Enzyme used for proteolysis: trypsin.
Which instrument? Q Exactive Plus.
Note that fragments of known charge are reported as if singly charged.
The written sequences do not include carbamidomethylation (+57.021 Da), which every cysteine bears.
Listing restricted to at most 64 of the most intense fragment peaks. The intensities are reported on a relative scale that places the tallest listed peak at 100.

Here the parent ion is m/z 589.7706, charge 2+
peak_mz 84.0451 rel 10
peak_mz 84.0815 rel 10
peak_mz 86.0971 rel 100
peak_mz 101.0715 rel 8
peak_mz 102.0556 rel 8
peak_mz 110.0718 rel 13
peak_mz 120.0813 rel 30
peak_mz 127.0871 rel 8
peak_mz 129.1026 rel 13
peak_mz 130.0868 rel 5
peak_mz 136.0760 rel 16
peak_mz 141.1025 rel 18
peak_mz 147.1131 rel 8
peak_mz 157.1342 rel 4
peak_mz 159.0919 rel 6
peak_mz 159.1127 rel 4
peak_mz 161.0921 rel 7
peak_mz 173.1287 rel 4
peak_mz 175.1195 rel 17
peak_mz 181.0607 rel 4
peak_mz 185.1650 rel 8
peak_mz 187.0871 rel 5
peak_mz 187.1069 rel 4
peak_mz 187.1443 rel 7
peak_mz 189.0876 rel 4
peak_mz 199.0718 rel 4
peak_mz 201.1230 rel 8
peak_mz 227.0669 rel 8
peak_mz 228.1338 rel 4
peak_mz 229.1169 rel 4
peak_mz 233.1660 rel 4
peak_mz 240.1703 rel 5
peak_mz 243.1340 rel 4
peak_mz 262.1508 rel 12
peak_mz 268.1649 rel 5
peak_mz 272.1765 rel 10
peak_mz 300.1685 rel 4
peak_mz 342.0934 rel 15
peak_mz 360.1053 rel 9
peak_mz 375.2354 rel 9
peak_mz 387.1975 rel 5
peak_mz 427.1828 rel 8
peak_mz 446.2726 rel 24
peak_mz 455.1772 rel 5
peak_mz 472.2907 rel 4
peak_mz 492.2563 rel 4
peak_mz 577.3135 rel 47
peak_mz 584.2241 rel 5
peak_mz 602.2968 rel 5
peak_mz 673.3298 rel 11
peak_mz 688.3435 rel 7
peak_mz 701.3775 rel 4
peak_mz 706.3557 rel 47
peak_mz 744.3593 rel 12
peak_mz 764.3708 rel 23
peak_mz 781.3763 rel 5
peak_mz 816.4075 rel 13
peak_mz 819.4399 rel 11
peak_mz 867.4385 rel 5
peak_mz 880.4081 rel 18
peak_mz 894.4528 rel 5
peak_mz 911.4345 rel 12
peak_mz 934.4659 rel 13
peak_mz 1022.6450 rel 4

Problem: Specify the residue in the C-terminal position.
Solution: The residue is arginine (R).

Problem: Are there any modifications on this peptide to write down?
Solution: No reportable modification.

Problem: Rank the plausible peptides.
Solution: EDDLEMAISR
Confidence: very high

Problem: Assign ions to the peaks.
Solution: immonium E-H2O (84.05); immonium L/I (86.10); a(1) (102.06); IS-CO internal (173.13); y(1) (175.12); IS internal (201.12); b(2)-H2O (227.07); DL internal (229.12); LE internal (243.13); y(2) (262.15); b(3)-H2O (342.09); b(3) (360.11); y(3) (375.24); y(4) (446.27); b(4)-H2O (455.18); y(5) (577.31); b(5)-H2O (584.22); y(6)-H2O (688.34); y(6) (706.36); y(7) (819.44); y(8) (934.47)